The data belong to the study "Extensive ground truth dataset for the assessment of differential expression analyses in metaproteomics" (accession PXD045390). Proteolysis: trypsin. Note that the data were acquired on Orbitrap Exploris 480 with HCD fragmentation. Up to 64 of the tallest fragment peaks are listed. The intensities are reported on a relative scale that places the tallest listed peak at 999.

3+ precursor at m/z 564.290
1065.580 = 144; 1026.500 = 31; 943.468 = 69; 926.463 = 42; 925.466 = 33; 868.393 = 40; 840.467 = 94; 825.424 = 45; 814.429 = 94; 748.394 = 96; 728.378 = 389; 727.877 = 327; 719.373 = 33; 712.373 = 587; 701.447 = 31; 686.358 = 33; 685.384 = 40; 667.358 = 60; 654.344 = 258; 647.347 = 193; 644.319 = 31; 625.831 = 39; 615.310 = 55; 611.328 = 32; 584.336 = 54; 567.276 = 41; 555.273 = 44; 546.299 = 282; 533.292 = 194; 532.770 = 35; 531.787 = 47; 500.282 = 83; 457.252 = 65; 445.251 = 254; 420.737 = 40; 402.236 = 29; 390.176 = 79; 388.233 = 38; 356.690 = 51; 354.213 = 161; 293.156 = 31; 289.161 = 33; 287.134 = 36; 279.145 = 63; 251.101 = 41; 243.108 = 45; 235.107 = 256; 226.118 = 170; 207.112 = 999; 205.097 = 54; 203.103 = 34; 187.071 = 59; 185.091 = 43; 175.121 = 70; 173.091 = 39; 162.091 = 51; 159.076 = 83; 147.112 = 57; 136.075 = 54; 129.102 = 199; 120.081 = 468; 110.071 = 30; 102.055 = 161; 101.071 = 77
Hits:
#1 DAIKGVTEETTTGVNR [99%]
Mods: none; Share of listed intensity explained: 21%; Bonds covered: 11 of 15; Stretches of unproven order: D1-A2, I3-V6
Peak annotations: 175.121 [y1 +R]; 289.161 [y2 +N]; 388.233 [y3 +V]; 445.251 [y4 +G]; 546.299 [y5 +T]; 647.347 [y6 +T]; 748.394 [y7 +T]; 187.071 [b2 +DA]; 584.336 [b6]; 685.384 [b7 +T]; 814.429 [b8 +E]; 943.468 [b9 +E]; 925.466 [b9-H2O]; 1026.500 [b10-H2O]; 159.076 [a2]; 102.055 [immonium E]